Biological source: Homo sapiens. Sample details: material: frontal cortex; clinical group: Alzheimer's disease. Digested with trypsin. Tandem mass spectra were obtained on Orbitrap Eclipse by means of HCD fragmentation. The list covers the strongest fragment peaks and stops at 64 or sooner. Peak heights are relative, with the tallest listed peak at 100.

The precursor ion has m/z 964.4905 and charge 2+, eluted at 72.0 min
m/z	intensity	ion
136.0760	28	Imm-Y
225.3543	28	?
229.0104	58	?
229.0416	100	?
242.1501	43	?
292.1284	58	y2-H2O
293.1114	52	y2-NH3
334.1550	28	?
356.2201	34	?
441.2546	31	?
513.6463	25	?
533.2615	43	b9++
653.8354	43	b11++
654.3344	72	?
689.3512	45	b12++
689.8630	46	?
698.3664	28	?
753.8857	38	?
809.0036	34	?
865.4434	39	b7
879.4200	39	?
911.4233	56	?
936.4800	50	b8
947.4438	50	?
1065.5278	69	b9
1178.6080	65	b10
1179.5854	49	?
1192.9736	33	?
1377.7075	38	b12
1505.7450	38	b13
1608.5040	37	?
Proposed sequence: KVHEEEIAELQAQIQY 90%
Backbone bonds with an ion: 7 of 15
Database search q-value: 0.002
From protein: Neurofilament light polypeptide (NEFL, P07196)
Organism: Homo sapiens